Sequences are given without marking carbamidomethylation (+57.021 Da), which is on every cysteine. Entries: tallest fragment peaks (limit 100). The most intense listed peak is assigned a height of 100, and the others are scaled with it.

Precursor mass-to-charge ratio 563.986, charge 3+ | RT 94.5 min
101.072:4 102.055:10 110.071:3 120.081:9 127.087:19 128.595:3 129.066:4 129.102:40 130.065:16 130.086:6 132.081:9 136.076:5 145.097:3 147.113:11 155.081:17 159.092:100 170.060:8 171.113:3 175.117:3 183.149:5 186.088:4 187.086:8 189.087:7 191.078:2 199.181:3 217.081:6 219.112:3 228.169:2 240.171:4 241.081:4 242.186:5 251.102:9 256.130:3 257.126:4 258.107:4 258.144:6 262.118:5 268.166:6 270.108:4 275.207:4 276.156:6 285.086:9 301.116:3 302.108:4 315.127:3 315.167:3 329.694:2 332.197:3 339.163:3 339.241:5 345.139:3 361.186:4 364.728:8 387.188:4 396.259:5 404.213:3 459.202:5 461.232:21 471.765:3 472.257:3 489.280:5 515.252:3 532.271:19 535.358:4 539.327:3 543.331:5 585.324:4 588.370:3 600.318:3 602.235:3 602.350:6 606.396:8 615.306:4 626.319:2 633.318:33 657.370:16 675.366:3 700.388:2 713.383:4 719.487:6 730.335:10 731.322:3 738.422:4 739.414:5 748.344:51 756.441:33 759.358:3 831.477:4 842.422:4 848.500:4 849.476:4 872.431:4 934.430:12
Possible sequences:
1) KVES(+27.99)LQEEIAFLKK [doubtful]
Measured neutral mass: 1688.936 Da
Assigned peaks:
147.113: y1 +K
275.207: y2 +K
535.358: y4 +FL
606.396: y5 +A
719.487: y6 +I
489.280: y8^2 +EE
228.169: b2 +KV
585.324: b5 +ES(+27.99)L
713.383: b6 +Q
842.422: b7 +E
129.102: y1-H2O
130.086: y1-NH3
101.072: Imm-Q
102.055: Imm-E
120.081: Imm-F

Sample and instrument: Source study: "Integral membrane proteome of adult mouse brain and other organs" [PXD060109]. The sample was taken from Mus musculus. Experimental condition: genotype: wild type; material: spleen; extract: integral membrane fraction (carbonate-extracted); time: adult. Proteins were digested with trypsin.